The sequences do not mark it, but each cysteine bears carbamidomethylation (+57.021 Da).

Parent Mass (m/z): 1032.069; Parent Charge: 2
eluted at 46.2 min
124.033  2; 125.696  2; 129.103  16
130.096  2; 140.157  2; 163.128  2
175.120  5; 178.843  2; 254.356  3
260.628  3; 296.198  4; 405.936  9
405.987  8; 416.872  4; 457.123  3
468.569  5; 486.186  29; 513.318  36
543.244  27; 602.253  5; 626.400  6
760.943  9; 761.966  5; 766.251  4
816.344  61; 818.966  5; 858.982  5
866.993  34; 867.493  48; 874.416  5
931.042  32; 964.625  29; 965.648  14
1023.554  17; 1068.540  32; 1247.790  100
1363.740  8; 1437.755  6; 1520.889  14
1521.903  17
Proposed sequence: SDKPN(deam)ASDPSVPLKIPLQR
Conf.: 90%
PTMs: deamidation on N5; Monoisotopic mass: 2062.1059 Da; Cleavages seen: 8 of 18; From protein: Mitochondrial genome maintenance exonuclease 1 (MGME1, Q9BQP7); Residues: 109-127; Protein's organism: Homo sapiens; Measured neutral mass: 2062.123 Da; Order not shown by the fragments: S1-D2, P4-N5, A6-D8, P9-V11, P12-K14, P16-Q18
Assigned peaks:
175.120  y1
486.186  int(PN(deam)ASD)
513.318  y4
543.244  b5
626.400  y5
760.943  y14(2+)
816.344  b8
866.993  y16(2+)
867.493  y16(2+) iso1
931.042  y17(2+)
964.625  y8
1023.554  p-NH3(2+)
1247.790  y11
1520.889  y14
1521.903  y14 iso1

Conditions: Source organism: Homo sapiens. Enzymatic digestion was performed using trypsin. MS2 fragmentation method: HCD.